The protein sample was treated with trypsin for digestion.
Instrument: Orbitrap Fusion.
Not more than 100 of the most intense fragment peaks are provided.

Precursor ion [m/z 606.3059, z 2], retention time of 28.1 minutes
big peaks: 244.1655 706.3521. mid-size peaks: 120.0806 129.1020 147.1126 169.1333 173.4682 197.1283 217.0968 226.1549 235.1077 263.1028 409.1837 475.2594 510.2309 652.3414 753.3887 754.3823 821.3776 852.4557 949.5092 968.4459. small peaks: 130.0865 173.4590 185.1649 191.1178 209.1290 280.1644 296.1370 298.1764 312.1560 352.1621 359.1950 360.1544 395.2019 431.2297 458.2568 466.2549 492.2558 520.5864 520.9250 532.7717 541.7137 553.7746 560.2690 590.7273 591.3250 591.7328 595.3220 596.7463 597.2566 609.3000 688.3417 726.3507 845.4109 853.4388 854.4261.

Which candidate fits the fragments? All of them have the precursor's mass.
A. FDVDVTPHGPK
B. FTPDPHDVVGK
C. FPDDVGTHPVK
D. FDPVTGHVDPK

(D)
Matching b and y ions: 7 for A, 2 for B, 4 for C and 15 for D.

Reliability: near certain, 99%
Peak labels: 147.1126: y1, 244.1655: y2, 359.1950: y3, 458.2568: y4, 595.3220: y5, 652.3414: y6, 753.3887: y7, 852.4557: y8, 949.5092: y9, 475.2594: y9^2, 532.7717: y10^2, 263.1028: b2, 360.1544: b3, 560.2690: b5, 968.4459: b9, 129.1020: y1-18, 130.0865: y1-17, 226.1549: y2-18, 466.2549: y9-18^2, 235.1077: a2, 169.1333: int. PV-28, 197.1283: int. PV, 280.1644: int. PVT-18, 296.1370: int. TGH, 298.1764: int. PVT, 312.1560: int. DPV, 352.1621: int. HVD, 395.2019: int. VTGH, 409.1837: int. GHVD, 492.2558: int. PVTGH, 591.3250: int. PVTGHV, 120.0806: imm(F)